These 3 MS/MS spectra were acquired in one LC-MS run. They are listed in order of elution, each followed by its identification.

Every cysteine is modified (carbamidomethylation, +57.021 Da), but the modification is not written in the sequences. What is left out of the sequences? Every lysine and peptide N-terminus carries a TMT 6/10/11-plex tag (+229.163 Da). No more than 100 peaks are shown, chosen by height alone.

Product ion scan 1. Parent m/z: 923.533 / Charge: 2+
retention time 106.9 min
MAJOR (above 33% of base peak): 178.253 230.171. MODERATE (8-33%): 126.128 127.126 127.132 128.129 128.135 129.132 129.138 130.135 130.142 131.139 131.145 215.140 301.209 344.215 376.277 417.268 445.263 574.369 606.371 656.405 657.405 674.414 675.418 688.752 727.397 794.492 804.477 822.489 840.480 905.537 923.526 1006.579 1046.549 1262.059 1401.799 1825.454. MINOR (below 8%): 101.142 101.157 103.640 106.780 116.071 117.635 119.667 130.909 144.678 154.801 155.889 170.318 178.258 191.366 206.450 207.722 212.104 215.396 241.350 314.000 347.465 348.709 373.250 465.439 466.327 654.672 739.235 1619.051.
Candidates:
- NTPNALTWLTEK 90%
Calculated mass: 1845.0402 Da
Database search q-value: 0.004
Protein match: Tetratricopeptide TPR_2 repeat protein (Dhaf_3919, B8FSE6)
Peak labels:
- reporter ion, 126.13
- reporter ion, 127.13
- reporter ion, 127.13
- reporter ion, 128.13
- reporter ion, 128.14
- reporter ion, 129.13
- reporter ion, 129.14
- reporter ion, 130.14
- reporter ion, 130.14
- reporter ion, 131.14
- reporter ion, 131.15
- whole tag, 230.17
- b1, 344.22
- y1, 376.28
- a2, 417.27
- b2, 445.26
- y3, 606.37
- b5, 727.40
- b6, 840.48
- y5, 905.54
- precursor^2, 923.53
- y6, 1006.58
- y10, 1401.80

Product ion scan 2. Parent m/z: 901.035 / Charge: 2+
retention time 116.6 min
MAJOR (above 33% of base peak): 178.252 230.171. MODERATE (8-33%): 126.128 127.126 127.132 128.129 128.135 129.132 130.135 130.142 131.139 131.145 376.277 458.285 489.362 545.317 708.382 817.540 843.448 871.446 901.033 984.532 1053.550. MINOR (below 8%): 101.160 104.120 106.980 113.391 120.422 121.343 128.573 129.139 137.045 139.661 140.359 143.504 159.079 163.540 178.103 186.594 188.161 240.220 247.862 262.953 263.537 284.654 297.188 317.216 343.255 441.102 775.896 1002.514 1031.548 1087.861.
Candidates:
- IDSYYISQLLK 98%
Calculated mass: 1800.0439 Da
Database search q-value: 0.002
Protein match: Type I restriction enzyme endonuclease subunit (Dhaf_3955, B8FSI0)
Peak labels:
- reporter ion, 126.13
- reporter ion, 127.13
- reporter ion, 127.13
- reporter ion, 128.13
- reporter ion, 128.14
- reporter ion, 129.13
- reporter ion, 129.14
- reporter ion, 130.14
- reporter ion, 130.14
- reporter ion, 131.14
- reporter ion, 131.15
- whole tag, 230.17
- b1, 343.26
- y1, 376.28
- b2, 458.29
- y2, 489.36
- b3, 545.32
- b4, 708.38
- y5, 817.54
- a5, 843.45
- b5, 871.45
- precursor^2, 901.03
- b6, 984.53
- b7-H2O, 1053.55

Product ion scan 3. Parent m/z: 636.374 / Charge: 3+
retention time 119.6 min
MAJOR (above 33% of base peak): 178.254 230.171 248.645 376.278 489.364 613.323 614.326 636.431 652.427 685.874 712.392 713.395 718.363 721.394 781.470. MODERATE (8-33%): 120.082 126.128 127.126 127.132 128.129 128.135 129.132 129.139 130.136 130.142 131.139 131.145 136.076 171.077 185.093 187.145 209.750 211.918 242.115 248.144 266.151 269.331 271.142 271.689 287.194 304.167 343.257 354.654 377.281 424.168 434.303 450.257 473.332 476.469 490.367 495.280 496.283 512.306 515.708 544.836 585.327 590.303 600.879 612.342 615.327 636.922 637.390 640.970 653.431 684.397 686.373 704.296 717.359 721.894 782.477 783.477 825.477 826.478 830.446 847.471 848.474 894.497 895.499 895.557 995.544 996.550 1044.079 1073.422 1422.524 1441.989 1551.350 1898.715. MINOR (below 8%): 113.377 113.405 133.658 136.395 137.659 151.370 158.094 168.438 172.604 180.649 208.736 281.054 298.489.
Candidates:
- GYYVLSTLEYLK 99%
Calculated mass: 1906.0857 Da
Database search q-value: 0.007
Protein match: DegV family protein (Dhaf_2816, B8FXC1)
Peak labels:
- reporter ion, 126.13
- reporter ion, 127.13
- reporter ion, 127.13
- reporter ion, 128.13
- reporter ion, 128.14
- reporter ion, 129.13
- reporter ion, 129.14
- reporter ion, 130.14
- reporter ion, 130.14
- reporter ion, 131.14
- reporter ion, 131.15
- imm Y, 136.08
- whole tag, 230.17
- b1, 287.19
- y1, 376.28
- y1 M+1, 377.28
- b2, 450.26
- y2, 489.36
- y2 M+1, 490.37
- a3, 585.33
- b3, 613.32
- b3 M+1, 614.33
- b3 M+2, 615.33
- y3, 652.43
- y3 M+1, 653.43
- a4, 684.40
- b4, 712.39
- b4 M+1, 713.40
- y4, 781.47
- y4 M+1, 782.48
- y4 M+2, 783.48
- b5, 825.48
- b5 M+1, 826.48
- b6-H2O, 894.50
- b6-H2O M+1, 895.50
- b7-H2O, 995.54
- b7-H2O M+1, 996.55

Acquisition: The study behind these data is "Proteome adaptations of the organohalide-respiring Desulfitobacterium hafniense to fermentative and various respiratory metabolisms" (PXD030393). The sample was taken from Desulfitobacterium hafniense DCB-2. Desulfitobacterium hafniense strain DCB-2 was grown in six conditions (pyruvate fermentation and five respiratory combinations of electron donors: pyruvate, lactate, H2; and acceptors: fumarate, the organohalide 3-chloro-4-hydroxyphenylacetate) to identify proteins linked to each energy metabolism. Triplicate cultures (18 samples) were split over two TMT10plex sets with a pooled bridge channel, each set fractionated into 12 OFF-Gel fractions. Enzymatic digestion was performed using trypsin. Fragmentation was carried out by HCD, with Orbitrap Fusion Lumos as the instrument.